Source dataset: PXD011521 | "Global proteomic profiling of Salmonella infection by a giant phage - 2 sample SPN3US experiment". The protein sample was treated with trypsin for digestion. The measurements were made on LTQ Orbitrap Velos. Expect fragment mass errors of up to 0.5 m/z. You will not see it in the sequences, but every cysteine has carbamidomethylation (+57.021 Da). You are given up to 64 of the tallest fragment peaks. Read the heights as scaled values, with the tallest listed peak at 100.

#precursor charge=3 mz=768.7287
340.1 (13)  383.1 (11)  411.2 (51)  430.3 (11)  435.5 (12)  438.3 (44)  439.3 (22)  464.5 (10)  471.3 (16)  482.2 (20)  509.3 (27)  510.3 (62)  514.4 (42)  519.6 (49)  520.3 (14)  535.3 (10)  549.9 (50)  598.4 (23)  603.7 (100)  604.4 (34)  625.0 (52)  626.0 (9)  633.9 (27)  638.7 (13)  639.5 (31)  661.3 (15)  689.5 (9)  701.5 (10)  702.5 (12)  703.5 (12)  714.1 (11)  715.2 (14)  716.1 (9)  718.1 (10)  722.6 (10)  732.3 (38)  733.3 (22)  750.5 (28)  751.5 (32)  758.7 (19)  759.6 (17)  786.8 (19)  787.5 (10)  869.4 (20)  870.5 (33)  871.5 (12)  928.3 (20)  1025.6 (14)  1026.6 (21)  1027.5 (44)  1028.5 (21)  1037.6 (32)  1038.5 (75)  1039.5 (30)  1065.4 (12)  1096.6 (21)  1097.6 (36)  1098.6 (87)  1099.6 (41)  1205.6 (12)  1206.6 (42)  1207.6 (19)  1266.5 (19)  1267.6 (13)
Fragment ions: 702.5 -> y6, 870.5 -> y8, 471.3 -> y9^2+, 1038.5 -> y10, 1206.6 -> y12, 603.7 -> y12^2+, 639.5 -> y13^2+, 786.8 -> y16^2+, 661.3 -> b6, 732.3 -> b7, 928.3 -> b9, 1027.5 -> b10, 1098.6 -> b11, 549.9 -> b11^2+, 598.4 -> b12^2+, 1266.5 -> b13, 633.9 -> b13^2+, 718.1 -> b15^2+, 625.0 -> b13-H2O^2+, 733.3 -> b7 13C, 871.5 -> y8 13C, 1028.5 -> b10 13C, 1039.5 -> y10 13C, 1099.6 -> b11 13C, 1207.6 -> y12 13C, 1267.6 -> b13 13C
Putative IDs:
1) FGQQEAAPVVAPAPAPAPEVQ[+0.9840]TK 75%
2) something unlisted 25%